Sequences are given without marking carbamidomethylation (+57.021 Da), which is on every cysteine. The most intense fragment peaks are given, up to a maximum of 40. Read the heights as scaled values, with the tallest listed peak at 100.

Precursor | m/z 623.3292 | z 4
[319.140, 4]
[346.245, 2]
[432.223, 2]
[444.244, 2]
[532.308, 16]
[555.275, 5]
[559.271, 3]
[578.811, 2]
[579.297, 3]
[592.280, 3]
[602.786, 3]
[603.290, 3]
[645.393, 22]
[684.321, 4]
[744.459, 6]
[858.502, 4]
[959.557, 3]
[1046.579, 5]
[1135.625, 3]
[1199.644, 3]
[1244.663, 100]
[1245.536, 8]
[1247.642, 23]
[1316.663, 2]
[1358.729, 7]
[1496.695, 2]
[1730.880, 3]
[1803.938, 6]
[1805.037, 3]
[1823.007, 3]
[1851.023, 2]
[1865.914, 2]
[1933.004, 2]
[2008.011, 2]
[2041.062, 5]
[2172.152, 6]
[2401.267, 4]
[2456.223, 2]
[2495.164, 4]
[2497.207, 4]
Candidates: unknown
Neutral mass: 2489.288 Da

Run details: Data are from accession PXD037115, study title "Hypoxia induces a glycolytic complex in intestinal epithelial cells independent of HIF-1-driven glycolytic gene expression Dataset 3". The analysed material came from Homo sapiens. Digestion was done with trypsin. Measured on Q Exactive. Fragment peaks have been charge-reduced to 1+ wherever their charge could be determined.